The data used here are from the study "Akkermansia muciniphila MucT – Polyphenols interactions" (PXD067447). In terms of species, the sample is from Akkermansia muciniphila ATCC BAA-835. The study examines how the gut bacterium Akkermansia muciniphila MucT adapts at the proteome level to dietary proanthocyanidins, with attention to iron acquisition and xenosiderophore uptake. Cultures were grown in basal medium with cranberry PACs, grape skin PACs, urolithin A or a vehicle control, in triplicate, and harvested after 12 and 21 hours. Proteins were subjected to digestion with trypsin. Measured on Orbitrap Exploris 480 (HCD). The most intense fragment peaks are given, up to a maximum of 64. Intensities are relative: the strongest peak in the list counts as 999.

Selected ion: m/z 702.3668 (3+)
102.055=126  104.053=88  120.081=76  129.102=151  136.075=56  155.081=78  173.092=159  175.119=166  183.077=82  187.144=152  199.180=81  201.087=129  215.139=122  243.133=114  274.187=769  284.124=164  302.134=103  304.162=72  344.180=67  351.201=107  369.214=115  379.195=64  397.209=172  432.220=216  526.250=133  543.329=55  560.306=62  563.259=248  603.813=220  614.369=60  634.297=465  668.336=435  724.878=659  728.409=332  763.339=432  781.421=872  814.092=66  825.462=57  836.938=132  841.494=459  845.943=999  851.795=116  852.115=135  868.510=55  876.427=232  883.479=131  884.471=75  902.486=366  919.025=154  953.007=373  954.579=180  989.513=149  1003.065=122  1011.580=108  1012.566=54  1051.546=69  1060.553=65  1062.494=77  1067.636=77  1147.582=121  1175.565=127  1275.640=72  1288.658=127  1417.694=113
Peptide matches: {"EATLELLESFREQLGDVR": "secure, 99%"}
PTMs: none; Molecular formula: C91H149N25O32; Intensity explained: 54%; Protein: Galactokinase (Amuc_0969, B2UQR6); Position in protein: 249-266; Measured neutral mass: 2104.079 Da; Order taken from the database: E1-A2, S9-D16
Peak annotations: a1 at 102.06, imm F at 120.08, a2 at 173.09, y1 at 175.12, b2-H2O at 183.08, internal TL-CO at 187.14, b2 at 201.09, internal TL at 215.14, internal LE at 243.13, y2 at 274.19, b3-H2O at 284.12, b3 at 302.13, internal TLE at 344.18, b4-H2O at 397.21, b5-H2O at 526.25, y10++ at 603.81, y11++ at 668.34, y12++ at 724.88, y13++ at 781.42, y14-H2O++ at 836.94, y14++ at 845.94, y15++ at 902.49, y16++ at 953.01
Looks chimeric with: KGPIFANLILADEINRAPAKVQSALLEAMQER (5+, m/z 702.19): y2 at 304.16, y3 at 432.22, b5 at 543.33, y4 at 563.26, b6 at 614.37, y5 at 634.30, b7 at 728.41, y6 at 763.34, b8 at 841.49, y7 at 876.43, b9 at 954.58, y8 at 989.51, y10 at 1147.58, y11 at 1275.64